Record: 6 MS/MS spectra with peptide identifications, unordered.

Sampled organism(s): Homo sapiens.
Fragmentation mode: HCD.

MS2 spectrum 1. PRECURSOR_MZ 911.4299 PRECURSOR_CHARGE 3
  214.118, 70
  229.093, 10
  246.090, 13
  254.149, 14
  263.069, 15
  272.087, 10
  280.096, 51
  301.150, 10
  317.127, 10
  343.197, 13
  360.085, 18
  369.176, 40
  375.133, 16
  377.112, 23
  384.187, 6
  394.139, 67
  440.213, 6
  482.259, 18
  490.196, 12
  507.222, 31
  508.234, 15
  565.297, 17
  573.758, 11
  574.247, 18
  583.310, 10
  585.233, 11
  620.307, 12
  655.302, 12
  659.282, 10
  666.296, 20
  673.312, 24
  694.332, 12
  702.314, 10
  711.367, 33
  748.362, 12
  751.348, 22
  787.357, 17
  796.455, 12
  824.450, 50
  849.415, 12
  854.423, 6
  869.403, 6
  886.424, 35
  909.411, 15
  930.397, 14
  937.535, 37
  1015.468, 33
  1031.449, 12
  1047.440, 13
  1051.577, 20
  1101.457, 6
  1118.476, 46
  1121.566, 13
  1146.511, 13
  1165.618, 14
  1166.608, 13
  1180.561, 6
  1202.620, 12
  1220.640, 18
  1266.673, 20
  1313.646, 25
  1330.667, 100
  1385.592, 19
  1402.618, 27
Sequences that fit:
#1 NVSTGDVNVEMNAAPGVDLTQLLNNM[Oxidation] | 0.99
Assigned peaks:
  214.118 b2
  229.093 NN internal
  246.090 MN internal
  254.149 PGV internal
  263.069 y2-NH3
  280.096 y2
  301.150 b3
  317.127 MNA internal
  343.197 LTQ internal
  369.176 PGVD internal
  375.133 EMN internal
  377.112 y3-NH3
  384.187 b4-H2O
  394.139 y3
  482.259 PGVDL internal
  490.196 y4-NH3
  507.222 y4
  574.247 b6
  583.310 PGVDLT internal
  620.307 y5
  655.302 b7-H2O
  673.312 b7
  748.362 y6
  787.357 b8
  849.415 y7
  869.403 b9-NH3
  886.424 b9
  1015.468 b10
  1146.511 b11
  1266.673 y12-CH4SO
  1313.646 y12-NH3
  1330.667 y12
  1385.592 b14-NH3
  1402.618 b14

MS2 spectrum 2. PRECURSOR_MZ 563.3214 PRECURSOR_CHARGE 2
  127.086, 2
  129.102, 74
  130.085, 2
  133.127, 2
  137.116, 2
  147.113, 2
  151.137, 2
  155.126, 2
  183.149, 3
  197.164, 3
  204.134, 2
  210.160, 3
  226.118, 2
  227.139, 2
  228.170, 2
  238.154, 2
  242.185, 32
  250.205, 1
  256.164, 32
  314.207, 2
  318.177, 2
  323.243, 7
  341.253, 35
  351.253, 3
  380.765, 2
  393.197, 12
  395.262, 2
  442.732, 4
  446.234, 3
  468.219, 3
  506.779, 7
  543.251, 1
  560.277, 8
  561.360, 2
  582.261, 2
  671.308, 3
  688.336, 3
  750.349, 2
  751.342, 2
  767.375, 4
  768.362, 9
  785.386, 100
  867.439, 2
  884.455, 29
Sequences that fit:
#1 IKVPQNQNGK | 0.99
Assigned peaks:
  129.102 y1-H2O
  130.085 y1-NH3
  147.113 y1
  204.134 y2
  226.118 PQ internal
  228.170 KV internal
  242.185 b2
  318.177 y3
  323.243 b3-H2O
  341.253 b3
  393.197 y7^2+
  442.732 y8^2+
  446.234 y4
  468.219 PQNQ internal
  506.779 y9^2+
  543.251 y5-NH3
  560.277 y5
  582.261 PQNQN internal
  671.308 y6-NH3
  688.336 y6
  768.362 y7-NH3
  785.386 y7
  884.455 y8

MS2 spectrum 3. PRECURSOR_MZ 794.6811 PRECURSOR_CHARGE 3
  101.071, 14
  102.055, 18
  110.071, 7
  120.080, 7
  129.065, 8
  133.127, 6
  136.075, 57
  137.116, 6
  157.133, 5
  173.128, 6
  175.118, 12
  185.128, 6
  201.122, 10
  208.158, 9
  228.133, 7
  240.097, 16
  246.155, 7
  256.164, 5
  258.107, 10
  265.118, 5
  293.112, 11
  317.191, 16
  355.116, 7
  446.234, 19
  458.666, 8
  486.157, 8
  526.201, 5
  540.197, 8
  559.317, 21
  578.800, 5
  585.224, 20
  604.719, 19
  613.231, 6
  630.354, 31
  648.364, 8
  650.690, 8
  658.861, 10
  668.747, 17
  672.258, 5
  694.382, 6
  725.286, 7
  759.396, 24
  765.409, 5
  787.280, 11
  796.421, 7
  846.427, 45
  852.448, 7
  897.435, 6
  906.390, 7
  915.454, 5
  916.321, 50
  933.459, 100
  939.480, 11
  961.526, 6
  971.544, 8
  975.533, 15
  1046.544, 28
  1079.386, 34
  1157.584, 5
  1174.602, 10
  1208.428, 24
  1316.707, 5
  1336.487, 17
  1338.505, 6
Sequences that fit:
#1 C[Carbamidomethyl]GHMVSDEYEQLSSEALEAAR | 0.99
Assigned peaks:
  101.071 imm Q
  102.055 imm E
  110.071 imm H
  136.075 imm Y
  157.133 AL-CO internal
  173.128 LS-CO internal
  175.118 y1
  185.128 AL internal
  201.122 LS internal
  240.097 EQ-H2O internal
  246.155 y2
  258.107 EQ internal
  265.118 EY-CO internal
  293.112 EY internal
  317.191 y3
  355.116 b3
  446.234 y4
  458.666 b8^2+
  486.157 b4
  540.197 b9^2+
  559.317 y5
  578.800 y11-H2O^2+
  585.224 b5
  604.719 b10^2+
  630.354 y6
  668.747 b11^2+
  672.258 b6
  725.286 b12^2+
  759.396 y7
  787.280 b7
  846.427 y8
  915.454 y9-H2O
  916.321 b8
  933.459 y9
  1046.544 y10
  1079.386 b9
  1157.584 y11-NH3
  1174.602 y11
  1208.428 b10
  1336.487 b11

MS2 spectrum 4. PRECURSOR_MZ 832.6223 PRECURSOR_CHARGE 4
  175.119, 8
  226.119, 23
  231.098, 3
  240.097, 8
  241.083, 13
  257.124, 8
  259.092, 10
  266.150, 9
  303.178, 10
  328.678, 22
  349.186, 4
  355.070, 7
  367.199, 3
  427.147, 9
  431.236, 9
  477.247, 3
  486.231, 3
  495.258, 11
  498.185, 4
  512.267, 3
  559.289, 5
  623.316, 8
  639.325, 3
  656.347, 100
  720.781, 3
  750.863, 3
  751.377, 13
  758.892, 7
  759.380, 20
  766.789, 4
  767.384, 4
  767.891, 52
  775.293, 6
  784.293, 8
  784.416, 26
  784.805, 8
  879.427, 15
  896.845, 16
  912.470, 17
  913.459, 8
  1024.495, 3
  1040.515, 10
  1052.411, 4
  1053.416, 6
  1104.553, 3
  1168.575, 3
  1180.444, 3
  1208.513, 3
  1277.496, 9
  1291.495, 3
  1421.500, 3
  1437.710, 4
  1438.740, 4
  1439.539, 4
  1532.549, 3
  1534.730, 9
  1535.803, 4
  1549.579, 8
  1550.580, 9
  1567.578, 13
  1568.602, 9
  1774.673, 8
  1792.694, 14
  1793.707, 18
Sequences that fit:
#1 EEEGAGDENGHGEQQPQPPATQQQQPQQQR isolated at M+1 | 0.90
Assigned peaks:
  175.119 y1
  226.119 QP internal
  231.098 a2
  241.083 b2-H2O
  257.124 QQ internal
  259.092 b2
  266.150 PPA internal
  303.178 y2
  328.678 y5^2+
  367.199 PPAT internal
  427.147 b4-H2O
  431.236 y3
  486.231 TQQQ internal
  495.258 PPATQ internal
  498.185 b5-H2O
  559.289 y4
  623.316 PPATQQ internal
  639.325 y5-NH3
  656.347 y5
  758.892 y13-H2O^2+
  759.380 y13-NH3^2+
  767.384 y6-NH3
  767.891 y13^2+
  775.293 b15-H2O^2+
  784.293 b15^2+
  784.416 y6
  896.845 b17^2+
  912.470 y7
  1040.515 y8
  1168.575 y9
  1421.500 b14-H2O
  1437.710 y12
  1439.539 b14
  1549.579 b15-H2O
  1550.580 b15-NH3
  1567.578 b15
  1774.673 b17-H2O
  1792.694 b17
  1793.707 b17 13C

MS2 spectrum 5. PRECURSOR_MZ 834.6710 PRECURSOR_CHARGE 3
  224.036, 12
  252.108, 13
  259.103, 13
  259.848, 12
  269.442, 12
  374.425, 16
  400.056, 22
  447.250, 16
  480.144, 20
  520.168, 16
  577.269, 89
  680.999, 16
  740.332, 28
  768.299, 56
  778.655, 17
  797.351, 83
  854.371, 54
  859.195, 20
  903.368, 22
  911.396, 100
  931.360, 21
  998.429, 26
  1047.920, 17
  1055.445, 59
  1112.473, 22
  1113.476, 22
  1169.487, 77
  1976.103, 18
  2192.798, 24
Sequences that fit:
#1 GGHSGGSGGNYGGGSGSGGGSGGGYGGGSGSR | 0.90
Assigned peaks:
  252.108 b3
  259.103 GGSG internal
  577.269 y7
  740.332 y8
  768.299 b10
  797.351 y9
  854.371 y10
  903.368 a11
  911.396 y11
  931.360 b11
  998.429 y12
  1055.445 y13
  1112.473 y14
  1113.476 y14 13C
  1169.487 y15

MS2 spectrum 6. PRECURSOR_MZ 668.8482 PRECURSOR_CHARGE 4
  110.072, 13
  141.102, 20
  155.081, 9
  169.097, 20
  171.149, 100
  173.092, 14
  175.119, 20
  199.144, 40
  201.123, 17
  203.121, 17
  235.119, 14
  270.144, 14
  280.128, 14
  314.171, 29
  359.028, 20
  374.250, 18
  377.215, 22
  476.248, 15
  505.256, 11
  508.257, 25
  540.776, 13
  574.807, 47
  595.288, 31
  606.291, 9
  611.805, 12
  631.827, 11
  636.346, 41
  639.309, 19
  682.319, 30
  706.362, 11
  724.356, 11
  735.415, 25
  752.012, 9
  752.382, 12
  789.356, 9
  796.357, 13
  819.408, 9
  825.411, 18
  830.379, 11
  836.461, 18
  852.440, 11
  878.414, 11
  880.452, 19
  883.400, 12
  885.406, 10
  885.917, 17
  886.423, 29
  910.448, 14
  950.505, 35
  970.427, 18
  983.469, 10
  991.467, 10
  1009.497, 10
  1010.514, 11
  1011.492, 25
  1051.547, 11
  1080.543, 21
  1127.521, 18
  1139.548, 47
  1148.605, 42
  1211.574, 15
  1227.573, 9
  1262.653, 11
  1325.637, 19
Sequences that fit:
#1 [Acetyl]-RLIGDAAKNQVAMNPTNTVFDAKR | 0.90
Assigned peaks:
  175.119 y1
  374.250 y3
  574.807 y10^2+
  631.827 y11^2+
  636.346 y5
  724.356 y13-NH3^2+
  735.415 y6
  836.461 y7
  950.505 y8
  1010.514 b19-NH3^2+
  1051.547 y9
  1148.605 y10
  1262.653 y11